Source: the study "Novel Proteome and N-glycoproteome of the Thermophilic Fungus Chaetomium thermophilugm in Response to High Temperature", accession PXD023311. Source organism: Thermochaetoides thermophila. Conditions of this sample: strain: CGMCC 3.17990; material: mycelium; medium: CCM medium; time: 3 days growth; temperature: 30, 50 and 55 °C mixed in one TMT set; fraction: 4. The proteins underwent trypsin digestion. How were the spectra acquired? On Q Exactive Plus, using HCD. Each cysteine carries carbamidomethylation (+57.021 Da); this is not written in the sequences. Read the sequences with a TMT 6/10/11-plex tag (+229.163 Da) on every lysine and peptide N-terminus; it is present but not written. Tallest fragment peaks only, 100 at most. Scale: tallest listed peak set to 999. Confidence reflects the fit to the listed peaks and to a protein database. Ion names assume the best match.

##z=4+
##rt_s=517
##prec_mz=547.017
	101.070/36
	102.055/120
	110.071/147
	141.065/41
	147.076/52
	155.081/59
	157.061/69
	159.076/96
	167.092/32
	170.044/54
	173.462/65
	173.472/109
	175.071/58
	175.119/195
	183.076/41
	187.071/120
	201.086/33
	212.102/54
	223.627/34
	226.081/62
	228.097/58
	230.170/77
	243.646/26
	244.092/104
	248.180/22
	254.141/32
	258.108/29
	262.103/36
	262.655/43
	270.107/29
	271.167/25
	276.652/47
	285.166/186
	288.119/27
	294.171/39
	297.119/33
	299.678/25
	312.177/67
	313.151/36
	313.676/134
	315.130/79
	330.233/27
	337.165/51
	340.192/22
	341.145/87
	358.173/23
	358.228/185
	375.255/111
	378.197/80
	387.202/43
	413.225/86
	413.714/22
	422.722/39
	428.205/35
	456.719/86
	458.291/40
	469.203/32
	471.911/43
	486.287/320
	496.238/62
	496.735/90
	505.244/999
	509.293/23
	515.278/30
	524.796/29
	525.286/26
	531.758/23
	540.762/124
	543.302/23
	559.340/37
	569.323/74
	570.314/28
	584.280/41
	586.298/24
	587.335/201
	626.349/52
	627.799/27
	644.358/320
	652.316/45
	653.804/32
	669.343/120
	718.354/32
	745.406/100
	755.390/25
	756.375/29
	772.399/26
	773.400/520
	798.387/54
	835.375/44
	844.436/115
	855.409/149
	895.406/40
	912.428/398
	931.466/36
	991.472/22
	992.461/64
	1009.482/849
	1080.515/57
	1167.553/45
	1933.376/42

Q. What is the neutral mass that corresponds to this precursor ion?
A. The calculation (m/z − 1.00728) × 4 returns 2184.039 Da.

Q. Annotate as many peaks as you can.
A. 101.070 [imm(Q)], 102.055 [imm(E)], 110.071 [imm(H)], 141.065 [int(TG-H2O)], 147.076 [int(SS-CO)], 155.081 [int(PG)], 157.061 [int(SS-H2O)], 159.076 [int(TG)], 175.071 [int(SS)], 175.119 [y1], 183.076 [int(EA-H2O)], 187.071 [int(GE)], 201.086 [int(EA)], 212.102 [int(PGG)], 226.081 [int(GGE-H2O)], 230.170 [tag ion], 244.092 [int(GGE)], 258.108 [int(EQ)], 262.103 [int(SSS)], 270.107 [int(TGE-H2O)], 288.119 [int(TGE)], 297.119 [int(GEQ-H2O)], 312.177 [y2], 313.151 [int(SAPG)], 315.130 [int(GEQ)], 330.233 [a1], 337.165 [y9(3+)], 341.145 [int(PGGE)], 358.173 [int(QQT)], 358.228 [b1], 413.225 [y3], 428.205 [y7(2+)], 456.719 [y8(2+)], 458.291 [a2], 469.203 [int(PGGEQ)], 486.287 [b2], 496.238 [y9-H2O(2+)], 496.735 [y9-NH3(2+)], 505.244 [y9(2+)], 531.758 [y10-H2O(2+)], 540.762 [y10(2+)], 559.340 [a3], 569.323 [b3-H2O], 570.314 [b3-NH3], 584.280 [y11(2+)], 587.335 [b3], 626.349 [b4-H2O], 627.799 [y12(2+)], 644.358 [b4], 652.316 [y5-NH3], 669.343 [y5], 745.406 [a5], 755.390 [b5-H2O], 756.375 [b5-NH3], 773.400 [b5], 798.387 [y6], 844.436 [b6], 855.409 [y7], 895.406 [y8-NH3], 912.428 [y8], 931.466 [b7], 991.472 [y9-H2O], 992.461 [y9-NH3], 1009.482 [y9], 1080.515 [y10], 1167.553 [y11]

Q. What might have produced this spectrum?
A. QQTGEASSSAPGGEQQTHR
Probability correct: 99%